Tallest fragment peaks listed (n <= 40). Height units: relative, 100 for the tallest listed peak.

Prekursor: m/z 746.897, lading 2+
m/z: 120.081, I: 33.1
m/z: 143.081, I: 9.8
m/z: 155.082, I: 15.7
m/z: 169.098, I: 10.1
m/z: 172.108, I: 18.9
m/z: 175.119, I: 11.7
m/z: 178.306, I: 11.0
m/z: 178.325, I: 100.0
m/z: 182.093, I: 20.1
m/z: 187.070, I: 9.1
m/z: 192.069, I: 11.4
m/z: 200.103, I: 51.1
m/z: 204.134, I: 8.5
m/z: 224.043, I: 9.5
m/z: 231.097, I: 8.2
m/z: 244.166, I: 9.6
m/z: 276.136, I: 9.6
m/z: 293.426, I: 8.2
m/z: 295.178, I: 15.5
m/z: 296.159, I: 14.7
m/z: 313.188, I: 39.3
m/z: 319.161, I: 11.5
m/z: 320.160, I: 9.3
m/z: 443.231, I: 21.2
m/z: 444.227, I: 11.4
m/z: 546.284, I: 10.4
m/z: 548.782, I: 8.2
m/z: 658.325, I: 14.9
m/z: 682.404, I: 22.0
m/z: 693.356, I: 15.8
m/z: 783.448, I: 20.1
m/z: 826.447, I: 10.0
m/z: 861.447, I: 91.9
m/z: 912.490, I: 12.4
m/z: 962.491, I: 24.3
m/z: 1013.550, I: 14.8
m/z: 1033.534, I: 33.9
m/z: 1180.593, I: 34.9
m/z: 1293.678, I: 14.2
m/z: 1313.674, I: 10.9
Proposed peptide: QAIFATPAFQVDGK
Confidence: almost certain, 99%
Elemental formula: C69H105N17O20 | Theoretical neutral mass: 1491.7722 Da | Share of listed intensity explained: 61% | Precursor neutral mass: 1491.779 Da | Residues the ladder does not order: Q1-A2, P7-A8, Q10-V11, G13-K14
Fragment matches:
- y2, 204.134
- y3, 319.161
- y5, 546.284
- y6, 693.356
- y8, 861.447
- y9, 962.491
- y10, 1033.534
- y11, 1180.593
- y12, 1293.678
- b2, 200.103
- b3, 313.188
- b2-H2O, 182.093
- b3-H2O, 295.178
- b3-NH3, 296.159
- b4-NH3, 443.231
- a2, 172.108
- PA internal, 169.098
- FQ internal, 276.136
- FAT internal, 320.160
- PAFQ internal, 444.227
- immonium F, 120.081

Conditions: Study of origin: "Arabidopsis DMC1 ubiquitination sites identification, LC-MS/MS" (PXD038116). Recorded for this sample: organism: Arabidopsis thaliana; material: recombinant DMC1 protein purified from Escherichia coli; treatment: in vitro ubiquitination assay. The protease here was trypsin. MS instrument: Orbitrap Fusion Lumos.